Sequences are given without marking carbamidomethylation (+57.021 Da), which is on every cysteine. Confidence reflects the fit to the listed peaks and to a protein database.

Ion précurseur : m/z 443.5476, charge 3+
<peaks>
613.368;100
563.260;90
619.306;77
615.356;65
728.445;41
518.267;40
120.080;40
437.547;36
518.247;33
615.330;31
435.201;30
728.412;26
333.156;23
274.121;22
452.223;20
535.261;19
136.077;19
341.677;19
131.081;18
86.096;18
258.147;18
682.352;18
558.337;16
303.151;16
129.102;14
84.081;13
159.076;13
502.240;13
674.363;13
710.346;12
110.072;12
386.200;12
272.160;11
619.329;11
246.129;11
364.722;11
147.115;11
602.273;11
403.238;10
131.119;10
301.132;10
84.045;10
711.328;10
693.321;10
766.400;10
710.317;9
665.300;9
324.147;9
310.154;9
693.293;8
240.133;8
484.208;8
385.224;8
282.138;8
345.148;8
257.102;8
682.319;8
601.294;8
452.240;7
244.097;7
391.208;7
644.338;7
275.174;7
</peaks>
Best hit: YRDQFTDQQK (prob. 99%)
Elemental formula: C57H85N17O20
Calculated monoisotopic mass: 1327.6157 Da
Mass error: +4.0 ppm
Explained intensity: 42%
Backbone bonds with an ion: 7 of 9
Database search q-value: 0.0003
Organism: Homo sapiens
Observed mass: 1327.621 Da
Order not fixed by the main ion series: Y1-D3
Peak annotations: b4 563.260 | y5 619.306 | y4 518.267 | imm F 120.080 | p-H2O(3+) 437.547 | b3 435.201 | imm Y 136.077 | y2-NH3 258.147 | b2-NH3 303.151 | y1-H2O 129.102 | imm K-NH3 84.081 | y3-NH3 386.200 | y1 147.115 | y5-NH3 602.273 | y3 403.238 | imm Q-NH3 84.045 | b5 710.317 | y5(2+) 310.154 | b5-NH3 693.293 | y3-H2O 385.224 | b4(2+) 282.138 | y5-H2O 601.294 | y2 275.174

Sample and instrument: The specimen is from Homo sapiens. The proteins underwent trypsin digestion. Data were collected on TripleTOF 5600.